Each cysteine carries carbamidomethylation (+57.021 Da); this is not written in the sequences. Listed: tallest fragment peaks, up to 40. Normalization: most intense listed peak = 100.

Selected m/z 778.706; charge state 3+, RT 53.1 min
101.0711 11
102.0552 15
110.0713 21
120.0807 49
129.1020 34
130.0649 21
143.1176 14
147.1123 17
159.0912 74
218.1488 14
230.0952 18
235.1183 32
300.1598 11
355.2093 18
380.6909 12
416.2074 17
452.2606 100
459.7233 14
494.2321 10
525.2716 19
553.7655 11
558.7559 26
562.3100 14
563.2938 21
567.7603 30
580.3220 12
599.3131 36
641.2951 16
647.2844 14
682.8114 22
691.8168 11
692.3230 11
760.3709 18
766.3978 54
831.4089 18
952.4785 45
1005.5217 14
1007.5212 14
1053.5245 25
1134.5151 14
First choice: GIDHSHLASSEFTWWQPHAK 0.99
PTMs: none
Monoisotopic mass: 2333.0978 Da
Backbone bonds with an ion: 13 of 19
Protein match: Spermatogenesis-associated protein 31D1 (SPATA31D1, Q6ZQQ2)
Protein positions: 345-364
Taxon: Homo sapiens
Neutral mass: 2333.096 Da
Residues whose order the peaks leave open: G1-H6, S10-E11
Interpreted peaks:
101.0711 11 imm Q
102.0552 15 imm E
110.0713 21 imm H
120.0807 49 imm F
129.1020 34 y1-H2O
130.0649 21 ?
143.1176 14 a2
147.1123 17 y1
159.0912 74 imm W
218.1488 14 y2
230.0952 18 ?
235.1183 32 PH internal
300.1598 11 ?
355.2093 18 y3
380.6909 12 b7 2+
416.2074 17 b8 2+
452.2606 100 y4
459.7233 14 b9 2+
494.2321 10 b10-H2O 2+
525.2716 19 ?
553.7655 11 ?
558.7559 26 b11-H2O 2+
562.3100 14 ?
563.2938 21 y5-NH3
567.7603 30 b11 2+
580.3220 12 y5
599.3131 36 ?
641.2951 16 b12 2+
647.2844 14 b6
682.8114 22 b13-H2O 2+
691.8168 11 b13 2+
692.3230 11 b13 2+ M+1
760.3709 18 b7
766.3978 54 y6
831.4089 18 b8
952.4785 45 y7
1005.5217 14 ?
1007.5212 14 ?
1053.5245 25 y8
1134.5151 14 b11

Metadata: The origin of the sample is Homo sapiens. Experimental condition: material: ejaculated spermatozoa. Proteins were proteolysed with trypsin. Frag. method: HCD.